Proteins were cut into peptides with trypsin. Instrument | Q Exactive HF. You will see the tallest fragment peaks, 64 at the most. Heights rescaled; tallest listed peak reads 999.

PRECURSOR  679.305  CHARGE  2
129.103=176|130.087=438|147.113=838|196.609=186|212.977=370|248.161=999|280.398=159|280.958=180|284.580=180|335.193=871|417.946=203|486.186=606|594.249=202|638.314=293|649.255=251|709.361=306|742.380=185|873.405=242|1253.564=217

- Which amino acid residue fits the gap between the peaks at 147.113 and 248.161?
  The step is 101.048; threonine (T) has residue mass 101.048 and matches it.

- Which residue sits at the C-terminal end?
  Lysine, written K.

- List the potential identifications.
  - GLTNHSVYC[Trioxidation]STK (90%)

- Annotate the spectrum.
  129.103: y1-H2O | 130.087: y1-NH3 | 147.113: y1 | 248.161: y2 | 335.193: y3 | 486.186: y4 | 594.249: y10^2 | 649.255: y5 | 709.361: b7

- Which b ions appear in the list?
  b7.